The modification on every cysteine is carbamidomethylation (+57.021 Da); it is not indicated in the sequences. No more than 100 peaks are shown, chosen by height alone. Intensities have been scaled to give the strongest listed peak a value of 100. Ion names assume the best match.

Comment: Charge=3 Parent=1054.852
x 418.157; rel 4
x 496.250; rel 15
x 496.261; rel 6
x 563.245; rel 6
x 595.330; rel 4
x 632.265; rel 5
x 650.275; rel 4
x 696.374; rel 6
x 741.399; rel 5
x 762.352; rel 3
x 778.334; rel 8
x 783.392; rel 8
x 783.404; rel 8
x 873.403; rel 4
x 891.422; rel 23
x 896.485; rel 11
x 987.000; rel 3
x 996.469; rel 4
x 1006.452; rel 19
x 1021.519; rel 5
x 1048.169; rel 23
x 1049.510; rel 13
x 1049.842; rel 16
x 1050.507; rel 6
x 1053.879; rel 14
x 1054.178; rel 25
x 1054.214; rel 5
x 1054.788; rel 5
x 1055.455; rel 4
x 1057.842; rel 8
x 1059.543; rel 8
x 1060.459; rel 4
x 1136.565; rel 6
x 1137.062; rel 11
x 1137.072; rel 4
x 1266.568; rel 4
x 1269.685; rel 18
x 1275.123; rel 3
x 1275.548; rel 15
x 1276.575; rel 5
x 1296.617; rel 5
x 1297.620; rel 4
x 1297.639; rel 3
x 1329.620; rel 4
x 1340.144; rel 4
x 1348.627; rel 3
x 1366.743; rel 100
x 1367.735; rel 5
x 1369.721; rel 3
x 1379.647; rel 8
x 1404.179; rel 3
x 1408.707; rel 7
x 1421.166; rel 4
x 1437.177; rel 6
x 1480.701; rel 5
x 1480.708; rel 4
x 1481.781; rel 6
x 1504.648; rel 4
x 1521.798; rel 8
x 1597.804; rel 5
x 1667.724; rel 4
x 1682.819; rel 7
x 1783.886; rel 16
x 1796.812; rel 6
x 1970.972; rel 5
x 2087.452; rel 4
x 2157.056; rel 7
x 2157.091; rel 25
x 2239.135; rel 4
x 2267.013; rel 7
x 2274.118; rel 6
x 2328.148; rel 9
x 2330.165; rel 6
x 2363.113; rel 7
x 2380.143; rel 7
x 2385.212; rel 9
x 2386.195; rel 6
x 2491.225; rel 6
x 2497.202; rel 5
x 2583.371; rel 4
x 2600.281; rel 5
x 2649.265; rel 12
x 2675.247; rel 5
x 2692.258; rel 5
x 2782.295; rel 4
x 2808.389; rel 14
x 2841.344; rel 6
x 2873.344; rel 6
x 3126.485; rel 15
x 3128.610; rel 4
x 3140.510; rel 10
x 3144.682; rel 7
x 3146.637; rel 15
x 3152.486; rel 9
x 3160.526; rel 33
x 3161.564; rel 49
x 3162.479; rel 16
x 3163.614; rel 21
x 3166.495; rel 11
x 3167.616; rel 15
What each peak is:
mz,ion
496.250,y_4
595.330,y_5
696.374,y_6
783.404,y_7
896.485,y_8
1059.543,y_9
1269.685,y_11
1366.743,y_12
1682.819,y_15
1783.886,y_16
2157.091,y_19
1136.565,y_20++
2385.212,y_21
2600.281,y_23
563.245,b_5
650.275,b_6
778.334,b_7
891.422,b_8
1006.452,b_9
1266.568,b_11
1379.647,b_12
1480.701,b_13
1796.812,b_16
2267.013,b_20
2380.143,b_21
1021.519,y_18-H2O++
2808.389,y_25-NH3
1404.179,y_25-H2O++
632.265,b_6-H2O
873.403,b_8-H2O
2363.113,b_21-NH3
2649.265,b_24-H2O
418.157,internal-TSDN
1137.062,y_20++ M+1
1137.072,y_20++ M+1
1367.735,y_12 M+1
Best match: SSYPQSQIDPYITSDNPPLYISTVTYGR
Certainty: very high, 99%
PTMs: none
Calculated monoisotopic mass: 3161.5193 Da
Matched intensity: 43%
Cleavages seen: 16 of 27
Organism: Chryseobacterium nematophagum
Stretches of unproven order: S1-Q5, P10-Y11, S14-N16, P18-L19, T25-R28

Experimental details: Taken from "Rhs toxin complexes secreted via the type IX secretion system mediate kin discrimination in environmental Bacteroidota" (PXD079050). The sample is from Chryseobacterium nematophagum. Recorded for this sample: material: culture supernatant (secreted proteins); genotype: wild type; time: overnight culture; extract: TCA precipitation. The proteins had been digested by trypsin. Which instrument? timsTOF HT.